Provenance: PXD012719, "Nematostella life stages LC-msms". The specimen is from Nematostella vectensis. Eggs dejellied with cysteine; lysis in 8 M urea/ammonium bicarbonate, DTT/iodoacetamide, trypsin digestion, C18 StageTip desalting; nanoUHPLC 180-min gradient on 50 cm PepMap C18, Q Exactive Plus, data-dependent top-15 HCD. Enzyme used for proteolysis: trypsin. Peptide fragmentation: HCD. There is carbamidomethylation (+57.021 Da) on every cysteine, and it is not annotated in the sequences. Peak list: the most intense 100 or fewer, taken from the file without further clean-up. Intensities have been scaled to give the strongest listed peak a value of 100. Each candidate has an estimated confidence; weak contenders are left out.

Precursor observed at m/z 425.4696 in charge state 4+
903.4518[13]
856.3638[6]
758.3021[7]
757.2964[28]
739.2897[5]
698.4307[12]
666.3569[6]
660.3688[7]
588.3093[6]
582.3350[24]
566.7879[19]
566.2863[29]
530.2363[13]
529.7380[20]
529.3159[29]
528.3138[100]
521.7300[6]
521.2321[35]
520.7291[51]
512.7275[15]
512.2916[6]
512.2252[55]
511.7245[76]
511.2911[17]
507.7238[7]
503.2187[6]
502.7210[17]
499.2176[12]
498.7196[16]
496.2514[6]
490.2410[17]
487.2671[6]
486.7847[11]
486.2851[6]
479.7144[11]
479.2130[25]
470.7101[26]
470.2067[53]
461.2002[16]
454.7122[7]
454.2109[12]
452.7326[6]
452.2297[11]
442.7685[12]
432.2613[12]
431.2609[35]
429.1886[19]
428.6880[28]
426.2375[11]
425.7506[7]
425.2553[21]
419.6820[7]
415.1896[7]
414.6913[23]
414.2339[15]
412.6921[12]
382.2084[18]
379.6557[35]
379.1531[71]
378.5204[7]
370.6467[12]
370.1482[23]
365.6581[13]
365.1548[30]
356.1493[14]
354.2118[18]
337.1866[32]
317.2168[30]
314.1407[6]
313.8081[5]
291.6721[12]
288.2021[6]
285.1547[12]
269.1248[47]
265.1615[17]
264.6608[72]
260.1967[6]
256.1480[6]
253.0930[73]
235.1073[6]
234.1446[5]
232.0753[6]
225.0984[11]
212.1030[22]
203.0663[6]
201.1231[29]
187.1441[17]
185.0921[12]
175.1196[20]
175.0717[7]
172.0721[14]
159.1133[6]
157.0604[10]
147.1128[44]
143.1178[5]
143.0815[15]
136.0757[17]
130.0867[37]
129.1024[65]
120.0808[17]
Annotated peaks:
129.1024,y(1)-H2O
130.0867,y(1)-NH3
147.1128,y(1)
159.1133,y(3)^2
172.0721,NG internal
201.1231,VT internal
212.1030,PN internal
225.0984,a(2)
253.0930,b(2)
256.1480,y(5)-NH3^2
260.1967,y(2)
264.6608,y(5)^2
265.1615,y(5)^2 isotope
269.1248,PNG internal
285.1547,NGI internal
317.2168,y(3)
370.1482,b(6)-H2O^2
370.6467,b(6)-H2O^2 isotope
379.1531,b(6)^2
379.6557,b(6)^2 isotope
382.2084,LPNG internal
414.2339,y(4)-NH3
419.6820,b(7)-H2O^2
426.2375,TLPN internal
428.6880,b(7)^2
429.1886,b(7)^2 isotope
431.2609,y(4)
432.2613,y(4) isotope
470.2067,b(8)-H2O^2
470.7101,b(8)-H2O^2 isotope
479.2130,b(8)^2
479.7144,b(8)^2 isotope
511.2911,y(5)-NH3
512.2916,y(5)-NH3 isotope
520.7291,b(9)-H2O^2
521.2321,b(9)-H2O^2 isotope
521.7300,b(9)-H2O^2 2nd isotope
528.3138,y(5)
529.3159,y(5) isotope
529.7380,b(9)^2
530.2363,b(9)^2 isotope
739.2897,b(6)-H2O
757.2964,b(6)
758.3021,b(6) isotope
856.3638,b(7)
Leading candidate: DHHETHVTTLPNGIK
How sure: 0.99
Mods: none
Error: +0.4 ppm
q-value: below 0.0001
Protein match: Mitochondrial-processing peptidase subunit alpha (NEMVEDRAFT_v1g11103, A7SBN5)
Protein positions: 35-49
Precursor neutral mass: 1697.849 Da
Residues whose order the peaks leave open: D1-H2, H3-H6